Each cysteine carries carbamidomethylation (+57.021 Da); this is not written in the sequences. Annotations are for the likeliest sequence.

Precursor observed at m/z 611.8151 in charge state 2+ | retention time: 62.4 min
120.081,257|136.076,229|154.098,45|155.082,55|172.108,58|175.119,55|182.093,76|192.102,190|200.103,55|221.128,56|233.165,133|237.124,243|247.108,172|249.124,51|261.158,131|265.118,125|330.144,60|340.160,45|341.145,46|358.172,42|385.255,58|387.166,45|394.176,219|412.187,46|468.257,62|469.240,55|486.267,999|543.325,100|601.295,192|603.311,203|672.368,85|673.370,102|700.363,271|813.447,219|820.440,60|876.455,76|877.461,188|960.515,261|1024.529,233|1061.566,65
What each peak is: [(175.119, "y1 +R"), (385.255, "y3 +PI"), (543.325, "y5 +GT"), (672.368, "y6 +E"), (876.455, "y8 +GF"), (200.103, "b2 +QA"), (182.093, "b2-H2O"), (330.144, "b3-NH3"), (387.166, "b4-NH3"), (172.108, "a2"), (120.081, "imm(F)")]
Candidate: QAFGFEGTPIR
Posterior probability: 99%
Chemical formula: C56H83N15O16
Monoisotopic mass: 1221.6142 Da
Precursor error: +1.2 ppm
Explained intensity: 16%
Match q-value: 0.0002
Order not fixed by the main ion series: Q1-A2, G4-F5, G7-T8, P9-I10

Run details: Species of origin: Moorella thermoacetica ATCC 39073. The sample: strain: ATCC 39073. The proteins had been digested by trypsin. MS instrument: Orbitrap Fusion Lumos | fragmentation: HCD.